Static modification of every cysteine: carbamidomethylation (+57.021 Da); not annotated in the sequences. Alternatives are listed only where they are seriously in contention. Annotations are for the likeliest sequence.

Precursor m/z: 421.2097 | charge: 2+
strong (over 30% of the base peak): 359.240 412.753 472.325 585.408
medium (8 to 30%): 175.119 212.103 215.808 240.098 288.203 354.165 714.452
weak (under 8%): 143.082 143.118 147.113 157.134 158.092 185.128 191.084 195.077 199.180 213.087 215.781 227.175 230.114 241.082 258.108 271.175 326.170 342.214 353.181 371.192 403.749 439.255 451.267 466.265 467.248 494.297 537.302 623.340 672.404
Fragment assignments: 147.113 -> y(1), 191.084 -> a(2), 494.297 -> y(4), 623.340 -> y(5)
Putative peptide: SMESFLK (probable, 90%)
Mods: none; Chemical formula: C37H60N8O12S; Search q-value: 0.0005; Observed mass: 840.405 Da; Residues whose order the peaks leave open: S1-M2, S4-L6

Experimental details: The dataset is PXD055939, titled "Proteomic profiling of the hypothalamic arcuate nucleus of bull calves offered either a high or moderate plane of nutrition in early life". Biological source: Bos taurus. Sample details: material: hypothalamic arcuate nucleus. The digestion used trypsin. Acquisition details: instrument Q Exactive HF, fragmentation HCD.